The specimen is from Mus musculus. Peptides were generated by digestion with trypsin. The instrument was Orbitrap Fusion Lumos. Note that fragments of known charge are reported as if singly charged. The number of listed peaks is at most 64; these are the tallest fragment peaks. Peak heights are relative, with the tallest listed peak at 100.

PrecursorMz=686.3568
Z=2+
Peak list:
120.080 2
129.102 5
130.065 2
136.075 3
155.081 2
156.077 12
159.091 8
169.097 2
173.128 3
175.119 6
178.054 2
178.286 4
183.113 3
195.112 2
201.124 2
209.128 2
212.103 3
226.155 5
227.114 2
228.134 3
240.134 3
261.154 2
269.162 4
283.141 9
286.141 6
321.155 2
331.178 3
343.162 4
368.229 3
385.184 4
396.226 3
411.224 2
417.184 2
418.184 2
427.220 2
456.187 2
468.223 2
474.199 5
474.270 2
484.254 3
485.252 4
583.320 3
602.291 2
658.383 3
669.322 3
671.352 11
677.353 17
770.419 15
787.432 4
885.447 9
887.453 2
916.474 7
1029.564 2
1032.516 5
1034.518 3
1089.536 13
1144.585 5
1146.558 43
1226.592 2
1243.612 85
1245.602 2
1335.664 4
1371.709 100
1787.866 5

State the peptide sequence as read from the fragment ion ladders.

Precursor (2+) at m/z 686.3568: neutral mass 1370.699 Da.

y ions: C-terminus first, starting mass water plus a proton (19.018):
y1 175.119: +156.101 = R
y3 485.252: +310.133 = possibly F + Y
y5 671.352: +186.100 = possibly S + V
y6 770.419: +99.067 = V
y7 885.447: +115.028 = D
y8 1032.516: +147.069 = F
y9 1089.536: +57.020 = G
y10 1146.558: +57.022 = G
y11 1243.612: +97.054 = P
The whole peptide (MH+) lies 128.09 above the last y ion, matching K

b series read N-terminus first; origin at a proton (1.007):
b2 226.155: +225.148 = possibly K + P
b(n) 602.291: +376.136 = a gap, left open

That gives KPGGFDV[gap 186.100][gap 310.133]R; these steps do not settle the rest.

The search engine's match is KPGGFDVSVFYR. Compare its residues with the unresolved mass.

186.100 = SV (calculated 186.100)
310.133 = FY (calculated 310.132)
The whole peptide comes to 1370.698 Da, against 1370.699 measured.

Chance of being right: 99%
Interpreted peaks:
- 1371.709: precursor+
- 1243.612: y11+
- 1146.558: y10+
- 677.353: precursor-H2O++
- 770.419: y6+
- 1089.536: y9+
- 671.352: y5+
- 885.447: y7+
- 175.119: y1+
- 474.199: internal PGGFD
- 226.155: b2+
- 1032.516: y8+
- 485.252: y3+
- 212.103: internal PGG
- 136.075: Imm-Y
- 602.291: b6+
- 120.080: Imm-F
- 321.155: y2-NH3+
- 155.081: internal PG
- 209.128: b2-NH3+
- 1226.592: y11-NH3+
- 468.223: y3-NH3+